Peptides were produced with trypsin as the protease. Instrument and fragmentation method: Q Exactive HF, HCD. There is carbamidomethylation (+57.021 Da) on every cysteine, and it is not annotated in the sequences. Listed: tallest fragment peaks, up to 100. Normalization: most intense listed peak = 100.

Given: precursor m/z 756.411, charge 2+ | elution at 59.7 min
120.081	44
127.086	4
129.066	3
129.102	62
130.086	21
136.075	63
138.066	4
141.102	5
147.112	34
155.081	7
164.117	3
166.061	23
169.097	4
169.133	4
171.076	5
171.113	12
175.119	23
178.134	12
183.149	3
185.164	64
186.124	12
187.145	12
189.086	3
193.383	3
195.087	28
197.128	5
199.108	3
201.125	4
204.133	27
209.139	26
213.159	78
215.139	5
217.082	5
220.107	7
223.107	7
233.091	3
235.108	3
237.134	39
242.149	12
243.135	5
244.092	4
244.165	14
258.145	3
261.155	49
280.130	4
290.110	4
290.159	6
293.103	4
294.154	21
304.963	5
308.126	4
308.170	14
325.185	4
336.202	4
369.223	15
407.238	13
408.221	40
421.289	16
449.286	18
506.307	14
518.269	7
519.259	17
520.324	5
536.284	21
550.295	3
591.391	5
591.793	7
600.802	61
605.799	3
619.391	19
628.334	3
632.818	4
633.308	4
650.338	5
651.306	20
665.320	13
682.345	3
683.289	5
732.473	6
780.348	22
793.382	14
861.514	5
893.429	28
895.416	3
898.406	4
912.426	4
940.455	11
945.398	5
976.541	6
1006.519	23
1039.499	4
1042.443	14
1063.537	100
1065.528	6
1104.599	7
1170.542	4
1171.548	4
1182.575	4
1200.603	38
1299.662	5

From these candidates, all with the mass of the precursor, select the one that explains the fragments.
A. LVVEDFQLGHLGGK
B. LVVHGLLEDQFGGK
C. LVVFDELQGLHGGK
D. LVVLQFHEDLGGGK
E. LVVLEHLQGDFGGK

Candidate B, LVVHGLLEDQFGGK. b and y ions with a match: 9 for A, 22 for B, 8 for C, 8 for D and 10 for E.

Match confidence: confident
Peak identities: y1 at 147.112; y2 at 204.133; y3 at 261.155; y4 at 408.221; y5 at 536.284; y6 at 651.306; y7 at 780.348; y8 at 893.429; y9 at 1006.519; y10 at 1063.537; y11 at 1200.603; y11^2 at 600.802; y12 at 1299.662; y12^2 at 650.338; b2 at 213.159; b4 at 449.286; b5 at 506.307; b6 at 619.391; b7 at 732.473; b8 at 861.514; b9 at 976.541; b10 at 1104.599; y1-H2O at 129.102; y1-NH3 at 130.086; y2-H2O at 186.124; y5-NH3 at 519.259; y11-H2O at 1182.575; y11-H2O^2 at 591.793; a2 at 185.164; a4 at 421.289; a6 at 591.391; internal GL at 171.113; internal HG at 195.087; internal VH-CO at 209.139; internal LE-CO at 215.139; internal VH at 237.134; internal LE at 243.135; internal DQ at 244.092; internal VHG at 294.154; internal HGL at 308.170; internal VVH at 336.202; internal VHGL at 407.238; Imm-F at 120.081